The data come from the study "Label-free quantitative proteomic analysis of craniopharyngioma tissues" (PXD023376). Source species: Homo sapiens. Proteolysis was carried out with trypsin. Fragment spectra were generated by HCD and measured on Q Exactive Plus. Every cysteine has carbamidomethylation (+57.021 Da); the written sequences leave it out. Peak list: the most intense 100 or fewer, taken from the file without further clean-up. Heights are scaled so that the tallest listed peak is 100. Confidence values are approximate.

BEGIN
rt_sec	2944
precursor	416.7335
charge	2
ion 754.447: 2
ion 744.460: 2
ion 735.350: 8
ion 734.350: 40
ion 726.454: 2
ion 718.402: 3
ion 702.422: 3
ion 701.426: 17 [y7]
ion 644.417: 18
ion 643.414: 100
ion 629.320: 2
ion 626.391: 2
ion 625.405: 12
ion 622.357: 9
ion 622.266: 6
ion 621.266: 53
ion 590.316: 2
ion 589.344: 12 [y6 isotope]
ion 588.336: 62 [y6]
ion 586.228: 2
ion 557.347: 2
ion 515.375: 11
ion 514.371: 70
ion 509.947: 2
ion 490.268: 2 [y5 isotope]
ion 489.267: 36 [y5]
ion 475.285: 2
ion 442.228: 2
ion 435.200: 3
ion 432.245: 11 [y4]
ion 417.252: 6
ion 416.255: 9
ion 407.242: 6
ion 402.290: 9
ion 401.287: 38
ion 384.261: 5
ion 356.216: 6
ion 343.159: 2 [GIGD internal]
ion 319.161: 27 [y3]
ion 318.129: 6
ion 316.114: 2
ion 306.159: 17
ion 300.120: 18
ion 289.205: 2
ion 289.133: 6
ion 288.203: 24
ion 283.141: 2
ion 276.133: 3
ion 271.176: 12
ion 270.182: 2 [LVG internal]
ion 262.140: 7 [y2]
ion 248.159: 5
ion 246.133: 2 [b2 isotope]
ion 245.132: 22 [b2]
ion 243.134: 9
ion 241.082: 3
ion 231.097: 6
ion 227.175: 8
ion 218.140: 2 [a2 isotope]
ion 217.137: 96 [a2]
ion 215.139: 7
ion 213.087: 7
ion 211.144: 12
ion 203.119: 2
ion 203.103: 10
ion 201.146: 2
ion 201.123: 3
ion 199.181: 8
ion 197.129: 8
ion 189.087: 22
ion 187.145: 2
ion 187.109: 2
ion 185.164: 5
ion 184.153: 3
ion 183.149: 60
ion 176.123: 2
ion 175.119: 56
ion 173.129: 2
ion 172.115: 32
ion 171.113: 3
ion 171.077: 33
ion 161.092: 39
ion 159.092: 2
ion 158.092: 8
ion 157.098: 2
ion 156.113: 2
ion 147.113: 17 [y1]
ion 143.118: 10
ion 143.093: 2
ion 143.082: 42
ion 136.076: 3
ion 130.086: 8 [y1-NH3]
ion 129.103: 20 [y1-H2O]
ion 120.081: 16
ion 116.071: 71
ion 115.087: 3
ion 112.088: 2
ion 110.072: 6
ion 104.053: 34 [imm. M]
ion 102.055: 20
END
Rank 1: MLVGIGDK
Conf.: almost certain, 99%
Chemical formula: C36H65N9O11S
Calculated mass: 831.4524 Da
Explained intensity: 26%
Cleavages seen: 7 of 7
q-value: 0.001
Organism: Homo sapiens